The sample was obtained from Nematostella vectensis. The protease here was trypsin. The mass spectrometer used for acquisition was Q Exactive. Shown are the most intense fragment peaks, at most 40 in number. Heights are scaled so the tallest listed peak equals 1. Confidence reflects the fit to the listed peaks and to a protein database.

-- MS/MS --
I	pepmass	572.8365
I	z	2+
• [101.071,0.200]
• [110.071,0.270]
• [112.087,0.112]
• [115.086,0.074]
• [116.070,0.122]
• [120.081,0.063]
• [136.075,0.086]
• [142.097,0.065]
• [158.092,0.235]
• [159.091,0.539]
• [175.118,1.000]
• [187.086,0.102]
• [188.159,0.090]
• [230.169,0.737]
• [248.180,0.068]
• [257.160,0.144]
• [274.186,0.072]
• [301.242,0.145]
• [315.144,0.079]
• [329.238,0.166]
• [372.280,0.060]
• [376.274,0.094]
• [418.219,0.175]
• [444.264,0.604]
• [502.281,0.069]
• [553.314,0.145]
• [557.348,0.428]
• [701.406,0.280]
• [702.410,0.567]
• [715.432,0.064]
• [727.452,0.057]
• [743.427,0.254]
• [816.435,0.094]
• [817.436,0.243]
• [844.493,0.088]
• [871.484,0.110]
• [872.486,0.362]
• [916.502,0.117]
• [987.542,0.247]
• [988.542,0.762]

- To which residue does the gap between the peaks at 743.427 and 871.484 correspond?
  They sit 128.057 apart, and that matches glutamine (Q) (residue mass 128.059).

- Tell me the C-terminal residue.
  Arginine (R).

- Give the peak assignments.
  y1 +R = 175.12, y2 +V = 274.19, y5 +IWQ = 701.41, y6 +D = 816.44, b1 +[TMT6plex]-V = 329.24, b2 +D = 444.26, b3 +I = 557.35, b4 +W = 743.43, b5 +Q = 871.48, y1-NH3 = 158.09, y2-NH3 = 257.16, a1 = 301.24, a4 = 715.43, int(WQ) = 315.14, immonium Q = 101.07, immonium R-NH3 = 112.09, immonium W = 159.09, intact tag = 230.17

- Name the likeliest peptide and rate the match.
  [TMT6plex]-VDIWQVR (prob. 99%)

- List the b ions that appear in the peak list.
  b1, b2, b3, b4 and b5.

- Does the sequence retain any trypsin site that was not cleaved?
  Zero.

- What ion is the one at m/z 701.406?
  It is y5 at m/z 701.406: the last 5 residues (IWQVR), charge 1+.

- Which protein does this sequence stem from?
  Metalloendopeptidase (NEMVEDRAFT_v1g7293, A7T4M8), residues 116 to 122.